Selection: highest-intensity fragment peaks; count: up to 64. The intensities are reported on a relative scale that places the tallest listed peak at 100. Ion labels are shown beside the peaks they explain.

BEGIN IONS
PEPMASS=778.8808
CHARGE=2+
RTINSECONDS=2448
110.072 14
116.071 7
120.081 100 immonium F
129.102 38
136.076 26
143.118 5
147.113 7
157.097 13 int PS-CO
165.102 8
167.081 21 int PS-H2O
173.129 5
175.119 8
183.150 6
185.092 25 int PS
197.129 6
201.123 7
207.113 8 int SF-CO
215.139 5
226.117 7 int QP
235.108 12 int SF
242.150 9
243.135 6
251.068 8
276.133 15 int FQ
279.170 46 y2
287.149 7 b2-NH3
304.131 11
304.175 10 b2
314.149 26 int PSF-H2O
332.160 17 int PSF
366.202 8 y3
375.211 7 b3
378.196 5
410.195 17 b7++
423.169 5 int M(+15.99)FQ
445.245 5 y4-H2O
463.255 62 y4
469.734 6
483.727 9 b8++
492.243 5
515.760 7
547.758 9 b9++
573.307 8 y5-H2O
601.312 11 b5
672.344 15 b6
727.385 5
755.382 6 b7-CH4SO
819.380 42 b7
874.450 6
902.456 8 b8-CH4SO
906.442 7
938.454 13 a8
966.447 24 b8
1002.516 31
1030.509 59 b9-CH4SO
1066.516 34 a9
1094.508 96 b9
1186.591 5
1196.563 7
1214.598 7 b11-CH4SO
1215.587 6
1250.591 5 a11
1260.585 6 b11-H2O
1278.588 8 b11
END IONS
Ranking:
- FRAPEAM(+15.99)FQPSFL - 99%
Elemental formula: C73H105N17O19S
Calculated monoisotopic mass: 1555.7493 Da
Error: -1.5 ppm
Intensity explained: 74%
Backbone bonds with an ion: 9 of 12
Neutral mass: 1555.747 Da
Specificity: one end was not made by the enzyme

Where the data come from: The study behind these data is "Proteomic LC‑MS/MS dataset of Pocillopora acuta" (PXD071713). Species of origin: Pocillopora acuta. Conditions of this sample: material: whole larvae (pool of 10); time: planula larva. Enzyme used for proteolysis: trypsin. Spectra from Q Exactive HF, fragmentation method HCD.